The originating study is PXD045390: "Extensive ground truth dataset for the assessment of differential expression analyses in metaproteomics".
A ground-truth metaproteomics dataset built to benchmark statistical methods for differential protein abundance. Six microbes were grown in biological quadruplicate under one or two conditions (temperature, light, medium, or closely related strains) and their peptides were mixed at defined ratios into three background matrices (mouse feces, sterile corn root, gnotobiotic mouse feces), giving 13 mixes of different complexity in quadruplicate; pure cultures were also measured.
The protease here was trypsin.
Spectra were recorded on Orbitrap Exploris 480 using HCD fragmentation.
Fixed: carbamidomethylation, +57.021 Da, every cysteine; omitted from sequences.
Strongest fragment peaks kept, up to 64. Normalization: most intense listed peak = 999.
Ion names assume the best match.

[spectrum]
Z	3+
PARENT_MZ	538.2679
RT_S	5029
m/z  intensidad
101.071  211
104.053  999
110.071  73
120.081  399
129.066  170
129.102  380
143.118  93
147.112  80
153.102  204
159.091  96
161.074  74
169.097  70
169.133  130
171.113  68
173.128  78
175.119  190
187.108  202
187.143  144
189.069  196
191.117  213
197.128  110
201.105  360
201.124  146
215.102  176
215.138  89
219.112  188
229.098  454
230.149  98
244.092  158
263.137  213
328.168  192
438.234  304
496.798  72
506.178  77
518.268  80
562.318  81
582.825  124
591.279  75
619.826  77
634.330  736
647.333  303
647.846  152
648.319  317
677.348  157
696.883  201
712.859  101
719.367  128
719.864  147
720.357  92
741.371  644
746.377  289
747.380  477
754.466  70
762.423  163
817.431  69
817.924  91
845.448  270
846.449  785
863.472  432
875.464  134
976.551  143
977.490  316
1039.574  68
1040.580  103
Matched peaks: 101.07 [Q immonium], 104.05 [M immonium], 120.08 [F immonium], 129.07 [internal GA], 161.07 [a2], 175.12 [y1], 187.14 [internal IT-CO], 189.07 [b2], 197.13 [internal IT-H2O], 215.14 [internal IT], 230.15 [internal TK], 244.09 [internal GAD], 562.32 [y9++], 619.83 [y10++], 634.33 [y5], 677.35 [y11++], 712.86 [y12++], 741.37 [y13++], 762.42 [y6], 846.45 [y7-NH3], 863.47 [y7], 976.55 [y8]
Best match: MGADDFITKPFSQR
Confidence in the match: high, 90%
Mods: none; Elemental formula: C71H109N19O22S; Error: +6.4 ppm; Share of listed intensity explained: 45%; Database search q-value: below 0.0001; Stretches of unproven order: P10-Q13